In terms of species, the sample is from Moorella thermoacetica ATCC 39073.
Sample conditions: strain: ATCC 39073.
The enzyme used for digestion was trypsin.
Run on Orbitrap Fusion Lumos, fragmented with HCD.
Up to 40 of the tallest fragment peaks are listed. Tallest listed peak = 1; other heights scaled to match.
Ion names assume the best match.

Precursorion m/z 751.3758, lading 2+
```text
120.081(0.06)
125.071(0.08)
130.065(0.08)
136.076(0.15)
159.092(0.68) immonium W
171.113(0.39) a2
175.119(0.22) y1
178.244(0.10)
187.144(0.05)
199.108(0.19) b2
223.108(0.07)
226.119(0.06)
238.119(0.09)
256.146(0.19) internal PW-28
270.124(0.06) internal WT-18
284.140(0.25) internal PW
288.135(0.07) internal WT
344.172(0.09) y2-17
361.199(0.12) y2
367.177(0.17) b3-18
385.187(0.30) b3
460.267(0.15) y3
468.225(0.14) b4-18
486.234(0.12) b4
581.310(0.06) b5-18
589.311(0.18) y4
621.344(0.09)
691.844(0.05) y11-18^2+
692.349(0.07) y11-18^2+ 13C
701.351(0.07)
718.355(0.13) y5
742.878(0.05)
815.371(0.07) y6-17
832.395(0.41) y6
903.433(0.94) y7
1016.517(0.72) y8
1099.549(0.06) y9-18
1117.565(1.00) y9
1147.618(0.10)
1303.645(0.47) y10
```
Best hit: TPWTLANEEVWR, near certain
Molecular formula: C69H100N18O20 | Backbone bonds with an ion: 10 of 11